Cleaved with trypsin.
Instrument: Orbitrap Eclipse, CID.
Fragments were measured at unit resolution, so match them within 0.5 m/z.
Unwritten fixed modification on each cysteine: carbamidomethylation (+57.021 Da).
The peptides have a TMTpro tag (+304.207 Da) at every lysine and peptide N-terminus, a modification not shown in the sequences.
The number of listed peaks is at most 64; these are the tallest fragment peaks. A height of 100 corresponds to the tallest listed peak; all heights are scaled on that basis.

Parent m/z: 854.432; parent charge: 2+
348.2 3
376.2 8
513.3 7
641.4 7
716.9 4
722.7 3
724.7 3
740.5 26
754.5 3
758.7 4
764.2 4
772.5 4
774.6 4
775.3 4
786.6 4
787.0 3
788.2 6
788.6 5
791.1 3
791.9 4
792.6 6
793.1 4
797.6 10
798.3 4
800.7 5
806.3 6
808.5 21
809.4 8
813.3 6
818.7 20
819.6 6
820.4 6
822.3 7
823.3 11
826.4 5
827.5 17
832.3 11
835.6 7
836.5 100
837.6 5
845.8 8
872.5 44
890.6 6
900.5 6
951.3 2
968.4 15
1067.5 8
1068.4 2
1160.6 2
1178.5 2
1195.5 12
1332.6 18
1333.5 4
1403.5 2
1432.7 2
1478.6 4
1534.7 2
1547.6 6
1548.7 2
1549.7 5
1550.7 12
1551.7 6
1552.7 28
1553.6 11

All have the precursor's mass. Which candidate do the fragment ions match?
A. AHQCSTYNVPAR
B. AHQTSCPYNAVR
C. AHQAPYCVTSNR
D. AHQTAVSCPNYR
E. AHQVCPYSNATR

(E)
Matching the b and y ions to the spectrum gives 7 for A, 6 for B, 7 for C, 7 for D and 13 for E.

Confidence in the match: 0.99
Peak identities: a1 at 348.2; b1 at 376.2; b2 at 513.3; b3 at 641.4; b4 at 740.5; y7 at 808.5; y7 13C at 809.4; a5 at 872.5; b5 at 900.5; y8 at 968.4; y9 at 1067.5; y9 13C at 1068.4; b7 at 1160.6; y10-NH3 at 1178.5; y10 at 1195.5; y11 at 1332.6; y11 13C at 1333.5; b10 at 1432.7